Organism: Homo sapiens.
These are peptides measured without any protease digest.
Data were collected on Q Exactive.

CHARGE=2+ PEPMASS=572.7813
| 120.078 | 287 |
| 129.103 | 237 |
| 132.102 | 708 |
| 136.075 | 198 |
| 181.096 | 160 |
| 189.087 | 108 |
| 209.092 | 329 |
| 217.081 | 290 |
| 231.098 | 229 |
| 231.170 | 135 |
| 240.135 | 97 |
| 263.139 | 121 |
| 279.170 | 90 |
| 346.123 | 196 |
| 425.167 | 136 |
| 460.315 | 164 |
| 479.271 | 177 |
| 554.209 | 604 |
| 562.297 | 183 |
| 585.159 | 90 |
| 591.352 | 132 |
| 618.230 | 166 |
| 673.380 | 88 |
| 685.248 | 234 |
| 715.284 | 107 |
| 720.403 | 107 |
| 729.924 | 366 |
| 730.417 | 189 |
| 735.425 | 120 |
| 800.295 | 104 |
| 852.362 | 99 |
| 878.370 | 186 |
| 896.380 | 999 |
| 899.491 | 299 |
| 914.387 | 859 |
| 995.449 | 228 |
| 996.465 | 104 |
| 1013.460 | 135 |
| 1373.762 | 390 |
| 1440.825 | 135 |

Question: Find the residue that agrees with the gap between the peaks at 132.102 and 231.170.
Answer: Spacing 99.068 -> valine (V), residue mass 99.068.

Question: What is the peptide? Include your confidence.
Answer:
1. [-17.0265]-QPSEEMKTVL (almost certain)

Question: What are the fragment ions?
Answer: y1 at 132.10, y2 at 231.17, y4 at 460.32, y5 at 591.35, y6 at 720.40, b2 at 209.09, b4 at 425.17, b5 at 554.21, b6 at 685.25, b8 at 914.39, b9 at 1013.46, b8-H2O at 896.38, b9-H2O at 995.45, a2 at 181.10, int SE-CO at 189.09, int SE at 217.08, int SEE at 346.12